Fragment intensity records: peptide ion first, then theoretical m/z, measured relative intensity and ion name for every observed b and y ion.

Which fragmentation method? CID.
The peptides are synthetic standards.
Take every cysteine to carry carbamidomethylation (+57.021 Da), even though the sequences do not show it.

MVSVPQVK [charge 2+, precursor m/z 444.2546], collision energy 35
• 657.3930; 100 "y6"
• 231.1162; 28 "b2"
• 471.2926; 19 "y4"
• 756.4614; 7 "y7"
• 570.3610; 4 "y5"
• 417.2166; 4 "b4"
• 318.1482; 3 "b3"
• 741.3964; 1 "b7"
• 378.7343; 1 "y7^2+"
• 246.1812; 1 "y2"
• 514.2694; 1 "b5"
• 147.1128; 1 "y1"
• 374.2398; 1 "y3"
• 642.3279; 1 "b6"
• 329.2001; 1 "y6^2+"
• 236.1499; 1 "y4^2+"

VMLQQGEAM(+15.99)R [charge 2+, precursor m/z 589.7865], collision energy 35
• 474.7320; 100 "y8^2+"
• 579.2555; 80 "y5"
• 707.3141; 74 "y6"
• 835.3727; 53 "y7"
• 948.4567; 52 "y8"
• 231.1162; 29 "b2"
• 393.1915; 27 "y3"
• 540.2523; 18 "y9^2+"
• 472.2588; 17 "b4"
• 600.3174; 16 "b5"
• 344.2002; 14 "b3"
• 522.2341; 12 "y4"
• 786.3815; 12 "b7"
• 418.1900; 10 "y7^2+"
• 322.1544; 8 "y2"
• 1004.4540; 7 "b9"
• 857.4186; 5 "b8"
• 657.3389; 5 "b6"
• 175.1190; 3 "y1"
• 1079.4972; 1 "y9"
• 354.1607; 1 "y6^2+"

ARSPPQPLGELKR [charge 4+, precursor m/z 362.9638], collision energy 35
• 406.7531; 100 "y7^2+"
• 319.1745; 35 "b6^2+"
• 271.5045; 5 "y7^3+"
• 255.1452; 4 "b5^2+"
• 206.6188; 1 "b4^2+"
• 637.3416; 1 "b6"
• 470.7823; 1 "y8^2+"
• 412.2303; 1 "b4"
• 208.6526; 1 "y3^2+"
• 315.1775; 1 "b3"
• 228.1455; 1 "b2"
• 301.6847; 1 "y5^2+"
• 517.2749; 1 "b10^2+"
• 519.3087; 1 "y9^2+"
• 602.3621; 1 "y5"
• 378.8925; 1 "y10^3+"
• 424.2429; 1 "b8^2+"
• 346.5416; 1 "y9^3+"
• 175.1190; 1 "y1"
• 509.2831; 1 "b5"
• 416.2980; 1 "y3"
• 303.2139; 1 "y2"
• 545.3406; 1 "y4"
• 425.5787; 1 "b12^3+"
• 358.2267; 1 "y6^2+"
• 715.4461; 1 "y6"
• 158.0924; 1 "b3^2+"
• 139.4375; 1 "y3^3+"
• 273.1739; 1 "y4^2+"
• 239.1535; 1 "y6^3+"
• 611.3511; 1 "y11^2+"
• 182.4517; 1 "y4^3+"
• 847.4785; 1 "b8"
• 201.4589; 1 "y5^3+"
• 812.4988; 1 "y7"
• 114.5764; 1 "b2^2+"
• 152.1106; 1 "y2^2+"

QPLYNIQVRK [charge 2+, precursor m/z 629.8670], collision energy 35
• 556.8142; 100 "b9^2+"
• 565.8376; 59 "y9^2+"
• 517.3113; 44 "y8^2+"
• 616.3090; 41 "b5"
• 530.3409; 32 "y4"
• 757.4679; 24 "y6"
• 1112.6211; 24 "b9"
• 460.7693; 19 "y7^2+"
• 956.5200; 15 "b8"
• 502.2660; 15 "b4"
• 402.2823; 14 "y3"
• 1033.6152; 13 "y8"
• 1130.6681; 13 "y9"
• 643.4250; 12 "y5"
• 303.2139; 12 "y2"
• 920.5312; 10 "y7"
• 729.3930; 10 "b6"
• 379.2376; 9 "y6^2+"
• 339.2027; 7 "b3"
• 226.1186; 6 "b2"
• 857.4516; 6 "b7"
• 322.2161; 5 "y5^2+"

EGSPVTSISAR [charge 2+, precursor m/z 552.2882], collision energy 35
• 634.3519; 100 "y6"
• 533.3042; 81 "y5"
• 415.7402; 76 "y8^2+"
• 333.1881; 49 "y3"
• 446.2722; 45 "y4"
• 830.4730; 42 "y8"
• 459.2562; 13 "y9^2+"
• 246.1561; 12 "y2"
• 274.1034; 8 "b3"
• 733.4203; 6 "y7"
• 470.2245; 6 "b5"
• 187.0713; 6 "b2"
• 175.1190; 4 "y1"
• 771.3883; 3 "b8"
• 571.2722; 3 "b6"
• 917.5051; 2 "y9"
• 367.2138; 2 "y7^2+"
• 658.3043; 2 "b7"
• 858.4203; 1 "b9"
• 487.7669; 1 "y10^2+"
• 371.1561; 1 "b4"
• 929.4575; 1 "b10"
• 267.1557; 1 "y5^2+"
• 974.5266; 1 "y10"
• 317.6796; 1 "y6^2+"

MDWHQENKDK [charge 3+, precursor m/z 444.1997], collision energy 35
• 600.2756; 100 "y9^2+"
• 542.7621; 32 "y8^2+"
• 592.7431; 10 "b9^2+"
• 247.0747; 6 "b2"
• 449.7225; 2 "y7^2+"
• 252.6425; 2 "y4^2+"
• 381.1931; 2 "y6^2+"
• 504.2776; 2 "y4"
• 761.3788; 1 "y6"
• 433.1540; 1 "b3"
• 570.2130; 1 "b4"
• 147.1128; 1 "y1"
• 633.3203; 1 "y5"
• 827.3141; 1 "b6"
• 262.1397; 1 "y2"
• 414.1607; 1 "b6^2+"
• 390.2347; 1 "y3"
• 349.6394; 1 "b5^2+"
• 471.1822; 1 "b7^2+"
• 285.6101; 1 "b4^2+"
• 898.4377; 1 "y7"
• 698.2715; 1 "b5"
• 317.1638; 1 "y5^2+"
• 941.3571; 1 "b7"
• 1069.4520; 1 "b8"

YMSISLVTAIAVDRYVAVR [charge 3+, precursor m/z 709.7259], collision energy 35
• 917.0333; 100 "y17^2+"
• 816.9752; 28 "y15^2+"
• 695.3433; 9 "b6"
• 873.5173; 9 "y16^2+"
• 773.4592; 8 "y14^2+"
• 927.4951; 7 "b17^2+"
• 716.9172; 7 "y13^2+"
• 667.3830; 6 "y12^2+"
• 982.5535; 6 "y18^2+"
• 295.1111; 6 "b2"
• 274.1874; 3 "y2"
• 763.4573; 3 "y6"
• 616.8591; 3 "y11^2+"
• 382.1431; 2 "b3"
• 382.2323; 2 "y6^2+"
• 794.4117; 2 "b7"
• 581.3406; 2 "y10^2+"
• 842.4424; 2 "b15^2+"
• 977.0294; 2 "b18^2+"
• 489.2800; 2 "y8^2+"
• 891.9766; 2 "b16^2+"
• 966.4965; 2 "b9"
• 977.5527; 1 "y8"
• 607.3562; 1 "y5"
• 895.4594; 1 "b8"
• 524.7985; 1 "y9^2+"
• 582.2592; 1 "b5"
• 878.4843; 1 "y7"
• 495.2272; 1 "b4"
• 444.2929; 1 "y4"
• 1364.7130; 1 "b13"
• 304.1818; 1 "y5^2+"
• 1333.7587; 1 "y12"
• 1150.6177; 1 "b11"
• 345.2245; 1 "y3"
• 1079.5806; 1 "b10"
• 1161.6738; 1 "y10"
• 1232.7109; 1 "y11"
• 1048.5898; 1 "y9"

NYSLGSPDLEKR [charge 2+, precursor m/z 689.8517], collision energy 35
• 901.4738; 100 "y8"
• 757.4203; 60 "y6"
• 551.2986; 53 "y10^2+"
• 1101.5898; 36 "y10"
• 1014.5579; 32 "y9"
• 844.4523; 26 "y7"
• 278.1135; 19 "b2"
• 303.2139; 18 "y2"
• 545.3406; 17 "y4"
• 632.8303; 16 "y11^2+"
• 1076.4895; 8 "b10"
• 622.2831; 7 "b6"
• 365.1456; 7 "b3"
• 507.7826; 7 "y9^2+"
• 432.2565; 4 "y3"
• 451.2405; 4 "y8^2+"
• 834.3629; 4 "b8"
• 535.2511; 3 "b5"
• 660.3675; 2 "y5"
• 1204.5845; 2 "b11"
• 379.2138; 2 "y6^2+"
• 422.7298; 2 "y7^2+"
• 478.2296; 1 "b4"
• 947.4469; 1 "b9"
• 719.3359; 1 "b7"
• 1264.6532; 1 "y11"

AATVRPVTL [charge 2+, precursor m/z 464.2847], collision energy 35
• 398.7374; 100 "b8^2+"
• 393.2476; 81 "y7^2+"
• 429.2708; 64 "y4"
• 785.4880; 62 "y7"
• 499.2987; 56 "b5"
• 585.3719; 48 "y5"
• 695.4199; 45 "b7"
• 796.4676; 44 "b8"
• 233.1496; 36 "y2"
• 684.4403; 26 "y6"
• 244.1292; 12 "b3"
• 343.1976; 10 "b4"
• 143.0815; 7 "b2"
• 298.6794; 6 "b6^2+"
• 132.1019; 4 "y1"
• 348.2136; 4 "b7^2+"
• 332.2180; 3 "y3"
• 596.3515; 1 "b6"
• 856.5251; 1 "y8"
• 293.1896; 1 "y5^2+"
• 250.1530; 1 "b5^2+"

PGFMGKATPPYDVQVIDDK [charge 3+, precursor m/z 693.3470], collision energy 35
• 644.8246; 100 "y11^2+"
• 790.3916; 59 "b8"
• 990.9904; 25 "y18^2+"
• 823.4252; 24 "y15^2+"
• 962.4797; 24 "y17^2+"
• 631.7974; 21 "b12^2+"
• 931.4731; 19 "y8"
• 888.9455; 19 "y16^2+"
• 1191.5892; 18 "y10"
• 681.3315; 17 "b13^2+"
• 490.2119; 15 "b5"
• 490.2508; 15 "y4"
• 816.4462; 14 "y7"
• 589.3192; 12 "y5"
• 717.3777; 12 "y6"
• 618.3068; 12 "b6"
• 794.8951; 10 "b15^2+"
• 794.9145; 10 "y14^2+"
• 262.1397; 10 "y2"
• 745.3608; 10 "b14^2+"
• 574.2839; 9 "b11^2+"
• 1288.6420; 8 "y11"
• 302.1499; 7 "b3"
• 966.4641; 7 "b18^2+"
• 1094.5364; 7 "y9"
• 377.1667; 7 "y3"
• 444.2258; 7 "b9^2+"
• 433.1904; 5 "b4"
• 596.2982; 5 "y10^2+"
• 492.7522; 4 "b10^2+"
• 887.4444; 3 "b9"
• 359.1925; 3 "y6^2+"
• 395.6995; 2 "b8^2+"
• 1262.5874; 2 "b12"
• 408.7267; 1 "y7^2+"
• 1147.5604; 1 "b11"
• 1389.6897; 1 "y12"
• 1460.7268; 1 "y13"
• 345.1756; 1 "b7^2+"
• 1361.6559; 1 "b13"
• 730.8670; 1 "y13^2+"
• 984.4971; 1 "b10"
• 295.1632; 1 "y5^2+"
• 466.2402; 1 "y8^2+"
• 309.6570; 1 "b6^2+"
• 1489.7144; 1 "b14"
• 1588.8217; 1 "y14"
• 1816.8938; 1 "b17"
• 689.3439; 1 "b7"
• 1645.8431; 1 "y15"

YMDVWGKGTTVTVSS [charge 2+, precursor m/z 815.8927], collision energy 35
• 1238.5874; 100 "b11"
• 763.3714; 62 "b14^2+"
• 936.4996; 43 "y10"
• 695.2858; 41 "b5"
• 719.8554; 41 "b13^2+"
• 1122.5790; 36 "y11"
• 670.3212; 34 "b12^2+"
• 880.4022; 25 "b7"
• 1339.6351; 21 "b12"
• 1038.4713; 19 "b9"
• 393.1980; 18 "y4"
• 410.1380; 17 "b3"
• 509.2065; 17 "b4"
• 1139.5190; 15 "b10"
• 937.4236; 14 "b8"
• 752.3073; 11 "b6"
• 1438.7035; 11 "b13"
• 751.3832; 10 "y8"
• 611.3273; 10 "y12^2+"
• 593.3141; 10 "y6"
• 694.3618; 7 "y7"
• 1336.6743; 7 "y13"
• 1221.6473; 6 "y12"
• 619.7974; 6 "b11^2+"
• 879.4782; 5 "y9"
• 734.3610; 5 "y14^2+"
• 492.2664; 4 "y5"
• 570.2631; 4 "b10^2+"
• 295.1111; 3 "b2"
• 469.2155; 3 "b8^2+"
• 292.1503; 2 "y3"
• 440.2427; 2 "y9^2+"

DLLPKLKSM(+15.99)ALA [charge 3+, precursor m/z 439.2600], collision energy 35
• 557.3204; 100 "b10^2+"
• 544.3308; 99 "y10^2+"
• 613.8625; 54 "b11^2+"
• 229.1183; 47 "b2"
• 487.7888; 38 "y9^2+"
• 342.2024; 34 "b3"
• 421.2115; 26 "y4"
• 284.1787; 9 "b5^2+"
• 508.2436; 8 "y5"
• 375.2149; 5 "y7^2+"
• 203.1390; 5 "y2"
• 521.8019; 3 "b9^2+"
• 318.6729; 2 "y6^2+"
• 749.4226; 2 "y7"
• 636.3385; 2 "y6"
• 274.1761; 1 "y3"
• 680.4341; 1 "b6"
• 448.2842; 1 "b8^2+"
• 808.5291; 1 "b7"
• 439.2551; 1 "b4"
• 439.2624; 1 "y8^2+"
• 1042.5966; 1 "b9"
• 895.5612; 1 "b8"